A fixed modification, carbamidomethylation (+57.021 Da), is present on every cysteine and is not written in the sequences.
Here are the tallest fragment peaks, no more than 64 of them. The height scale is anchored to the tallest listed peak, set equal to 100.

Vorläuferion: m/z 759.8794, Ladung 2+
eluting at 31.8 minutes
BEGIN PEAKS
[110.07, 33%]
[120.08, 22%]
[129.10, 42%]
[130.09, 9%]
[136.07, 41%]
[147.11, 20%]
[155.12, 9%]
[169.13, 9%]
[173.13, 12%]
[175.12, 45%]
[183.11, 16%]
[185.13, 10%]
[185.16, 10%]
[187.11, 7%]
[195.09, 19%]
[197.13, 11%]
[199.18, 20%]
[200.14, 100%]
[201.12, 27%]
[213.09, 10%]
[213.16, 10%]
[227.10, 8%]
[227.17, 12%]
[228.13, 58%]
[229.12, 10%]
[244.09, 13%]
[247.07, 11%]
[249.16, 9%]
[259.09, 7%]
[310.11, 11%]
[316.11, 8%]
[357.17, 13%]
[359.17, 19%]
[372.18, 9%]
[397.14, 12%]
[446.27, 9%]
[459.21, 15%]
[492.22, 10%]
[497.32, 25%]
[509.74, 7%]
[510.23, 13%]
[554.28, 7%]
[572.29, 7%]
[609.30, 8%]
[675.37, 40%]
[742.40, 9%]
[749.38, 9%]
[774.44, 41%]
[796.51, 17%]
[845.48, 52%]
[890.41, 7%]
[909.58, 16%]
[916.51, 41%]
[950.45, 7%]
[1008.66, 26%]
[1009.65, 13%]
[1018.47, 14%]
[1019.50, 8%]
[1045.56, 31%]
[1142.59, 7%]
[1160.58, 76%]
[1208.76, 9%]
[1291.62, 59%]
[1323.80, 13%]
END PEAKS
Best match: NLMDEAAVTQTVAR - secure, 99%
Molecular formula: C62H107N19O23S | Monoisotopic mass: 1517.7508 Da | Precursor error: -4.3 ppm | Explained intensity: 51% | Backbone bonds with an ion: 9 of 13 | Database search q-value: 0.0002 | Order taken from the database: N1-L2, T9-Q10, T11-A13
Fragment ions: a2 (200.14), y11 (1160.58), y12 (1291.62), b2 (228.13), y8 (845.48), y1 (175.12), y7 (774.44), y9 (916.51), y6 (675.37), y10 (1045.56), internal-VT (201.12), b3 (359.17), internal-VT-18 (183.11), internal-VT-28 (173.13), internal-MD (247.07), y4 (446.27), internal-DEA (316.11), y11-17(2+) (572.29)

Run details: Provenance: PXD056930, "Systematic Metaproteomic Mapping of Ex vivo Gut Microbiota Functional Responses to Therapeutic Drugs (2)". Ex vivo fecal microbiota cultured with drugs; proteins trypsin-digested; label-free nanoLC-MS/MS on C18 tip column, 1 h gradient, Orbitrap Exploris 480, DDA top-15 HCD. Experimental condition: organism: human gut metagenome; material: feces (ex vivo cultured gut microbiota). Proteins were cut into peptides with trypsin. How were the spectra acquired? On Orbitrap Exploris 480, using HCD.